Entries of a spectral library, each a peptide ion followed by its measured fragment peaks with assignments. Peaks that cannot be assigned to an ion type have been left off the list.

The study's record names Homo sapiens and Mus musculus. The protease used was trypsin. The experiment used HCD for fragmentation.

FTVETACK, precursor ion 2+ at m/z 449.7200
[120.081, 999] (immonium F)
[129.102, 219] (y1-H2O)
[130.085, 148] (y1-NH3)
[147.112, 262] (y1)
[221.128, 331] (a2)
[231.113, 72] (b2-H2O)
[249.125, 94] (b2)
[250.122, 116] (y2)
[321.159, 83] (y3)
[422.207, 175] (y4)
[551.250, 169] (y5)
[650.316, 513] (y6)
[751.364, 290] (y7)
Conf.: 99%

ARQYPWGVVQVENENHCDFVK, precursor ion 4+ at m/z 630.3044
[110.071, 276] (immonium H)
[120.081, 999] (immonium F)
[129.102, 619] (y1-H2O)
[130.086, 280] (y1-NH3)
[136.076, 432] (immonium Y)
[147.113, 572] (y1)
[159.091, 161] (immonium W)
[200.139, 334] (int(VQ-CO))
[228.134, 528] (int(VQ))
[284.137, 129] (int(PW))
[308.663, 147] (b5++)
[327.204, 139] (int(VVQ))
[430.213, 304] (b7++)
[479.748, 238] (b8++)
[491.272, 169] (a4)
[519.267, 623] (b4)
[611.280, 129] (y5)
[617.761, 185] (y10++)
[667.295, 424] (y11++)
[722.320, 263] (y12-H2O++)
[722.815, 518] (y12-NH3++)
[748.348, 160] (y6)
[774.409, 124] (a6)
[780.859, 238] (y13++)
[802.402, 186] (b6)
[850.394, 497] (y15-NH3++)
[859.419, 959] (b7)
[862.379, 164] (y7)
[930.489, 322] (a8)
[958.490, 594] (b8)
[1105.468, 289] (y9)
[1234.518, 371] (y10)
[1333.584, 287] (y11)
Conf.: 99%

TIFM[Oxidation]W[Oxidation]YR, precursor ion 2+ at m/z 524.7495
[112.087, 23] (immonium R-NH3)
[120.081, 188] (immonium F)
[136.076, 101] (immonium Y)
[159.092, 20] (immonium W)
[175.119, 101] (y1)
[187.144, 999] (a2)
[197.129, 16] (b2-H2O)
[215.139, 155] (b2)
[338.184, 28] (y2)
[362.210, 16] (b3)
[540.258, 30] (y3)
[623.295, 26] (y4-CH4SO)
[687.292, 58] (y4)
[770.363, 191] (y5-CH4SO)
[834.358, 310] (y5)
Conf.: 90%

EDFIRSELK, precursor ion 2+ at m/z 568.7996
[120.081, 554] (immonium F)
[129.102, 636] (y1-H2O)
[130.086, 485] (y1-NH3)
[147.113, 707] (y1)
[217.081, 86] (a2)
[227.067, 89] (b2-H2O)
[242.185, 51] (y2-H2O)
[245.077, 196] (b2)
[260.197, 460] (y2)
[374.132, 32] (b3-H2O)
[392.144, 63] (b3)
[446.766, 342] (y7++)
[476.270, 54] (y4)
[486.267, 44] (int(IRSE))
[504.280, 120] (y8++)
[559.795, 481] (precursor-H2O++)
[615.347, 56] (y5-NH3)
[632.371, 147] (y5)
[633.337, 133] (a5)
[643.321, 49] (b5-H2O)
[661.327, 56] (b5)
[730.354, 61] (b6-H2O)
[745.459, 162] (y6)
[748.364, 87] (b6)
[849.409, 251] (a7)
[859.394, 388] (b7-H2O)
[874.513, 35] (y7-H2O)
[877.405, 999] (b7)
[892.526, 246] (y7)
[962.494, 166] (a8)
[972.479, 157] (b8-H2O)
[990.489, 434] (b8)
[1007.543, 183] (y8)
Conf.: 99%

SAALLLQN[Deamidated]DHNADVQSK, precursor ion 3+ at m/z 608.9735
[110.071, 110] (immonium H)
[129.102, 490] (y1-H2O)
[130.086, 134] (y1-NH3)
[131.081, 898] (a2)
[147.113, 188] (y1)
[157.133, 246] (int(AL-CO))
[159.076, 999] (b2)
[185.128, 204] (int(AL))
[199.180, 255] (int(LL-CO))
[216.135, 79] (y2-H2O)
[227.175, 185] (int(LL))
[230.113, 978] (b3)
[234.144, 390] (y2)
[242.150, 68] (int(LQ))
[298.214, 145] (int(ALL))
[315.203, 112] (a4)
[343.198, 261] (b4)
[344.195, 82] (y3-H2O)
[345.177, 59] (y3-NH3)
[362.203, 122] (y3)
[449.722, 74] (y8++)
[461.272, 182] (y4)
[507.236, 63] (y9++)
[564.746, 117] (y10++)
[576.295, 60] (y5)
[619.776, 228] (y11-H2O++)
[620.264, 342] (y11-NH3++)
[628.775, 285] (y11++)
[647.333, 81] (y6)
[676.812, 82] (y12-NH3++)
[685.321, 902] (y12++)
[733.348, 95] (y13-NH3++)
[741.861, 759] (y13++)
[761.378, 203] (y7)
[798.403, 342] (y14++)
[833.922, 349] (y15++)
[898.436, 144] (y8)
[1013.471, 121] (y9)
[1128.489, 277] (y10)
[1256.547, 150] (y11)
[1369.629, 91] (y12)
Conf.: 99%